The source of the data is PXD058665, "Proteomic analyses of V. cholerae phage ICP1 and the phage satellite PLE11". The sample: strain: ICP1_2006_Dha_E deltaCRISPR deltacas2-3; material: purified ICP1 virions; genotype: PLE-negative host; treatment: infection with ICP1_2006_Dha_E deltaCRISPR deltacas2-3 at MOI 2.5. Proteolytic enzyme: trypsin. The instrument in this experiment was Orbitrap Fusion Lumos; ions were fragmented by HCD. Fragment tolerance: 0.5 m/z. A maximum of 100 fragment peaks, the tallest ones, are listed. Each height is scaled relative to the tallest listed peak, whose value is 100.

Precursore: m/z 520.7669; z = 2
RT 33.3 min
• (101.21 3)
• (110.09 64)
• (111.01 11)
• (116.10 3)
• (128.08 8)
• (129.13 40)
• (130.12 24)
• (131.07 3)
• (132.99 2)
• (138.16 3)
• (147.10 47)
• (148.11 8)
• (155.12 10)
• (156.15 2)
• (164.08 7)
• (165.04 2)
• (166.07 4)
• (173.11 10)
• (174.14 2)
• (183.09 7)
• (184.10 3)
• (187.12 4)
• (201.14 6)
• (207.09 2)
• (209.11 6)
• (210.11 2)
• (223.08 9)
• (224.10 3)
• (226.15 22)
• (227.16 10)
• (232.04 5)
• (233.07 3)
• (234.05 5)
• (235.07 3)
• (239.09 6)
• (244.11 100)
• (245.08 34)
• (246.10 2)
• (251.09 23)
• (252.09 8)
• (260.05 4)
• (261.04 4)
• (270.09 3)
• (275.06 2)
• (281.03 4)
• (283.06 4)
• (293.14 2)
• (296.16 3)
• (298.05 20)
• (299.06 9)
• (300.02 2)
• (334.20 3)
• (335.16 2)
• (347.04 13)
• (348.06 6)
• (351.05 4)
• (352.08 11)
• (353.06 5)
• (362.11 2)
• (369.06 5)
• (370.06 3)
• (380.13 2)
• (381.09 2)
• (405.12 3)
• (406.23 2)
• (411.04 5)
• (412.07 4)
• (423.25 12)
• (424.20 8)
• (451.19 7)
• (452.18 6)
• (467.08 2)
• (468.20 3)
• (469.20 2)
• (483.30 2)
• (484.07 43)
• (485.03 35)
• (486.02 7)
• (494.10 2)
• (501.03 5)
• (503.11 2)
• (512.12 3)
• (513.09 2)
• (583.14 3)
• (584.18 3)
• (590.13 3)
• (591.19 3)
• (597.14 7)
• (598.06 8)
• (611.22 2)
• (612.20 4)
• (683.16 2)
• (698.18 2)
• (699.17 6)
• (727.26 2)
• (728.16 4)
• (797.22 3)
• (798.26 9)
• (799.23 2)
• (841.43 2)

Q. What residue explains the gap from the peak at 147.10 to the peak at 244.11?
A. Peak-to-peak difference 97.01; matches proline (P), residue mass 97.05.

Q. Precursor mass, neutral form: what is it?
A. A neutral mass of 1039.519 Da follows from (m/z − 1.00728) × 2.

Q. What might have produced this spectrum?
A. VTLHC(cam)ADPK, 99%

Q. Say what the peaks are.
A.
imm(H)	110.09
y1-H2O	129.13
y1	147.10
a2	173.11
b2-H2O	183.09
b2	201.14
y2-H2O or b4++	226.15
y2	244.11
b3-H2O	296.16
a4	423.25
b4	451.19
b5	611.22
y6	727.26
b7	797.22